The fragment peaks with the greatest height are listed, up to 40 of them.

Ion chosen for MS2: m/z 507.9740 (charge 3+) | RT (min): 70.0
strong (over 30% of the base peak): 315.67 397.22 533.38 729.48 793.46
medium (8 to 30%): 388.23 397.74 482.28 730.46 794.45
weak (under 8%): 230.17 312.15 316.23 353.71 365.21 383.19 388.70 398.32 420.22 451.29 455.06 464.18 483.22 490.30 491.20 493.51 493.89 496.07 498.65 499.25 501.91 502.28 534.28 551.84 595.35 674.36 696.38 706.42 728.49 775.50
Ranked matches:
- [+304.2071]-DLPVPTIVAHR 99%
Modifications: a TMTpro tag on the N-terminus
Elemental formula: C63[13C]7H117N17[15N]2O18
Calculated mass: 1520.9000 Da
Mass error: +0.1 ppm
Intensity explained: 79%
Cleavages seen: 10 of 10
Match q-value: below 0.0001
Source protein: glycerophosphodiester phosphodiesterase (KY5_1352c, A0A291Q3N0)
Neutral mass: 1520.900 Da
Ions assigned: 312.15 y2, 315.67 b3 2+, 383.19 y3, 388.23 y7-H2O 2+, 397.22 y7 2+, 420.22 b1, 482.28 y4, 483.22 y4 isotope, 533.38 b2, 534.28 b2 isotope, 551.84 y10 2+, 595.35 y5, 674.36 b10 2+, 696.38 y6, 729.48 b4, 730.46 b4 isotope, 775.50 y7-H2O, 793.46 y7, 794.45 y7 isotope

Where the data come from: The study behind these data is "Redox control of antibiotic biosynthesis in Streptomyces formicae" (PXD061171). Taxonomy: Streptomyces formicae. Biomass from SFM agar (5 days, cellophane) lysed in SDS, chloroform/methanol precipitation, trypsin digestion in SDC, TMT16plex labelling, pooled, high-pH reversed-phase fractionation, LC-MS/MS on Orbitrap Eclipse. The sample: material: whole-cell biomass; medium: SFM agar; time: 5 days growth. Digested with trypsin. Run on Orbitrap Eclipse, fragmented with CID. Fragment masses are of low resolution, good to about 0.5 m/z.